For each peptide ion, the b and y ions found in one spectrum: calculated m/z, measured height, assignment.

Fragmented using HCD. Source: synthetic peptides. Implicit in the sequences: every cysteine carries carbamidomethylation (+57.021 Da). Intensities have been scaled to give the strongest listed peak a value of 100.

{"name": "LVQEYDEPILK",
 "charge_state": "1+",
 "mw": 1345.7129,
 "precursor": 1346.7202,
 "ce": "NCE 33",
 "mz": [147.113, 213.160, 260.197, 341.218, 373.281, 470.261, 470.334, 599.376, 633.324, 714.403, 748.351, 974.447, 1006.509, 1087.531, 1134.568, 1200.615, 1233.636],
 "int": [3.0, 5.0, 24.0, 16.0, 3.0, 17.0, 100.0, 22.0, 6.0, 12.0, 11.0, 7.0, 7.0, 5.0, 5.0, 2.0, 1.0],
 "label": ["y1", "b2", "y2", "b3", "y3", "b4", "y4", "y5", "b5", "y6", "b6", "b8", "y8", "b9", "y9", "b10", "y10"]}

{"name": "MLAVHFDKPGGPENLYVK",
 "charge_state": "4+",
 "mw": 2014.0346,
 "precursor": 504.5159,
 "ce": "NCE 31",
 "mz": [147.113, 245.132, 246.181, 316.169, 409.245, 415.237, 431.737, 488.759, 520.273, 522.329, 534.275, 537.285, 567.298, 590.977, 601.332, 625.821, 628.672, 636.372, 658.846, 690.342, 699.365, 732.380, 747.364, 765.414, 800.910, 803.906, 814.392, 850.444, 862.467, 885.962, 919.488, 976.510, 1073.563],
 "int": [37.0, 13.0, 22.0, 6.0, 13.0, 1.0, 7.0, 1.0, 2.0, 4.0, 100.0, 20.0, 25.0, 50.0, 9.0, 4.0, 88.0, 10.0, 11.0, 2.0, 2.0, 42.0, 8.0, 6.0, 32.0, 3.0, 2.0, 6.0, 6.0, 3.0, 4.0, 8.0, 22.0],
 "label": ["y1", "b2", "y2", "b3", "y3", "b4", "y7²⁺", "y9²⁺", "b9²⁺", "y4", "y14³⁺", "y10²⁺", "y15³⁺", "y16³⁺", "y11²⁺", "b12²⁺", "y17³⁺", "y5", "y12²⁺", "b13²⁺", "b6", "y13²⁺", "b14²⁺", "y6", "y14²⁺", "b15²⁺", "b7", "y15²⁺", "y7", "y16²⁺", "y8", "y9", "y10"]}

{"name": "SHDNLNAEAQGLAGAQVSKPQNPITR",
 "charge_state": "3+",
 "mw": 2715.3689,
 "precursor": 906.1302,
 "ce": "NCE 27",
 "mz": [175.119, 225.098, 340.125, 413.233, 454.168, 486.303, 520.796, 567.252, 569.250, 570.330, 634.359, 681.295, 689.821, 698.389, 733.907, 752.332, 789.369, 818.960, 825.458, 881.375, 882.989, 918.508, 952.412, 953.553, 983.029, 1018.548, 1040.585, 1075.569, 1080.470, 1132.111, 1137.492, 1139.653, 1189.133, 1246.646, 1250.576, 1267.712, 1321.613, 1395.770, 1466.807],
 "int": [14.0, 75.0, 21.0, 6.0, 19.0, 9.0, 7.0, 27.0, 12.0, 6.0, 9.0, 18.0, 6.0, 14.0, 13.0, 13.0, 11.0, 21.0, 100.0, 10.0, 8.0, 26.0, 7.0, 7.0, 22.0, 21.0, 36.0, 43.0, 7.0, 9.0, 7.0, 16.0, 21.0, 62.0, 9.0, 6.0, 9.0, 7.0, 13.0],
 "label": ["y1", "b2", "b3", "y7²⁺", "b4", "y4", "y9²⁺", "b5", "b11²⁺", "y10²⁺", "y11²⁺", "b6", "b14²⁺", "y13²⁺", "y14²⁺", "b7", "b16²⁺", "y16²⁺", "y7", "b8", "y17²⁺", "y18²⁺", "b9", "y8", "y19²⁺", "y20²⁺", "y9", "y21²⁺", "b10", "y22²⁺", "b11", "y10", "y23²⁺", "y24²⁺", "b12", "y11", "b13", "y13", "y14"]}

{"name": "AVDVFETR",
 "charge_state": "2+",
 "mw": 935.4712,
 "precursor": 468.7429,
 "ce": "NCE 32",
 "mz": [171.113, 175.119, 276.167, 286.140, 405.209, 552.278, 651.346, 766.373, 865.441],
 "int": [22.0, 11.0, 23.0, 24.0, 9.0, 41.0, 29.0, 100.0, 2.0],
 "label": ["b2", "y1", "y2", "b3", "y3", "y4", "y5", "y6", "y7"]}

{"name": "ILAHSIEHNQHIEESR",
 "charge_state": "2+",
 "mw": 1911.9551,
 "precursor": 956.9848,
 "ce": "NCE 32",
 "mz": [227.175, 262.151, 391.194, 435.271, 520.236, 522.303, 633.320, 635.388, 739.853, 764.430, 770.379, 808.382, 843.901, 898.438, 900.443, 1012.481, 1015.532, 1149.540, 1278.582, 1391.666, 1393.734, 1478.698, 1651.819],
 "int": [16.0, 38.0, 20.0, 37.0, 34.0, 32.0, 16.0, 18.0, 35.0, 35.0, 43.0, 100.0, 71.0, 17.0, 26.0, 44.0, 19.0, 70.0, 63.0, 35.0, 18.0, 70.0, 16.0],
 "label": ["b2", "y2", "y3", "b4", "y4", "b5", "y5", "b6", "y12²⁺", "b7", "y6", "y13²⁺", "y14²⁺", "y7", "y15²⁺", "y8", "b9", "y9", "y10", "y11", "b12", "y12", "b14"]}

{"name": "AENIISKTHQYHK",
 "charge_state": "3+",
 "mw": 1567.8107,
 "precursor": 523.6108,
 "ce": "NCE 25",
 "mz": [147.113, 201.087, 284.172, 315.130, 378.716, 407.204, 428.214, 447.235, 471.251, 497.769, 514.767, 541.298, 561.799, 571.309, 575.294, 627.851, 628.330, 684.873, 711.860, 712.353, 749.394, 813.400, 857.473, 941.495, 1028.527, 1141.611],
 "int": [5.0, 34.0, 2.0, 20.0, 4.0, 2.0, 9.0, 3.0, 7.0, 6.0, 22.0, 3.0, 2.0, 74.0, 8.0, 25.0, 3.0, 100.0, 8.0, 7.0, 80.0, 5.0, 2.0, 6.0, 2.0, 1.0],
 "label": ["y1", "b2", "y2", "b3", "b7²⁺", "y6²⁺", "b4", "y3", "y7²⁺", "b9²⁺", "y8²⁺", "b5", "b10²⁺", "y9²⁺", "y4", "y10²⁺", "b6", "y11²⁺", "b12²⁺", "y5", "y12²⁺", "y6", "b8", "y7", "y8", "y9"]}

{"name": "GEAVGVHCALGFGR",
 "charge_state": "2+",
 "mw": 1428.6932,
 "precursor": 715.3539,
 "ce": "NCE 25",
 "mz": [187.071, 232.140, 258.108, 357.177, 414.198, 436.230, 459.224, 508.758, 513.267, 537.269, 549.314, 586.803, 620.352, 622.322, 650.326, 686.843, 780.382, 881.393, 917.441, 994.477, 1016.509, 1073.531],
 "int": [12.0, 11.0, 56.0, 10.0, 17.0, 22.0, 23.0, 13.0, 13.0, 64.0, 10.0, 64.0, 21.0, 87.0, 26.0, 10.0, 51.0, 12.0, 100.0, 25.0, 18.0, 84.0],
 "label": ["b2", "y2", "b3", "b4", "b5", "y4", "y8²⁺", "y9²⁺", "b6", "y10²⁺", "y5", "y11²⁺", "y6", "y12²⁺", "b7", "y13²⁺", "y7", "b9", "y8", "b10", "y9", "y10"]}

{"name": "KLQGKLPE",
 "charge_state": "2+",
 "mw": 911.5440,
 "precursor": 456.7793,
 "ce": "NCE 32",
 "mz": [148.060, 242.186, 245.113, 358.197, 370.245, 383.253, 427.266, 543.314, 555.361, 668.445, 671.372, 784.456],
 "int": [1.0, 4.0, 100.0, 7.0, 4.0, 5.0, 27.0, 5.0, 10.0, 17.0, 5.0, 5.0],
 "label": ["y1", "b2", "y2", "y3", "b3", "b7²⁺", "b4", "y5", "b5", "b6", "y6", "y7"]}

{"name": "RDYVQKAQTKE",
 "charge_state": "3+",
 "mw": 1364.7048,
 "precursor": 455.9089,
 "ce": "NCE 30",
 "mz": [148.060, 272.135, 276.155, 288.653, 352.701, 377.203, 431.233, 435.199, 495.262, 505.262, 534.267, 545.786, 547.796, 576.299, 605.309, 609.833, 662.326, 704.394, 790.421, 832.452, 861.458, 989.516],
 "int": [48.0, 18.0, 19.0, 4.0, 6.0, 26.0, 24.0, 75.0, 15.0, 12.0, 100.0, 11.0, 7.0, 43.0, 5.0, 31.0, 82.0, 35.0, 15.0, 8.0, 5.0, 8.0],
 "label": ["y1", "b2", "y2", "y5²⁺", "y6²⁺", "y3", "b7²⁺", "b3", "b8²⁺", "y4", "b4", "b9²⁺", "y9²⁺", "y5", "y10²⁺", "b10²⁺", "b5", "y6", "b6", "y7", "b7", "b8"]}